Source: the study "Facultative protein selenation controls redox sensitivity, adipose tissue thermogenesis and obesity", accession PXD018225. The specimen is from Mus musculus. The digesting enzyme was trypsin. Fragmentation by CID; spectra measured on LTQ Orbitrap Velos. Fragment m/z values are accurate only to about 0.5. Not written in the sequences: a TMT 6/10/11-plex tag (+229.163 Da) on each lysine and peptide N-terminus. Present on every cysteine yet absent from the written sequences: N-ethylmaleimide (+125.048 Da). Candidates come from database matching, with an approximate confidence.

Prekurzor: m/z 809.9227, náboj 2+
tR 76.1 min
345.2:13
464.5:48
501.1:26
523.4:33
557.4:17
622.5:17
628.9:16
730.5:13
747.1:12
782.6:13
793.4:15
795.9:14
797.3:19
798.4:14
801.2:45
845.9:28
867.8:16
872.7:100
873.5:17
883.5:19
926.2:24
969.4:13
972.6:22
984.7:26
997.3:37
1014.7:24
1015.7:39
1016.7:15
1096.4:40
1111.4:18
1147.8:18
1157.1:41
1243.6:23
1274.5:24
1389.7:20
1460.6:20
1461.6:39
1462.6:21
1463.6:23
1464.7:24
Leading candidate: DYCNFVFK
Reliability: 99%
Mods: only the fixed ones
Theoretical neutral mass: 1617.8267 Da
Error: +2.6 ppm
Explained intensity: 27%
Cleavages seen: 6 of 7
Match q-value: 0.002
Source protein: Phospholipase D1 (Pld1, Q9Z280)
Residues: 648-655
Observed mass: 1617.831 Da
Order not fixed by the main ion series: N4-F5
Fragment ions: [(345.2, "b1"), (523.4, "y2"), (622.5, "y3"), (801.2, "precursor-H2O^2+"), (883.5, "y5"), (997.3, "b5"), (1096.4, "b6"), (1111.4, "y6"), (1243.6, "b7"), (1274.5, "y7")]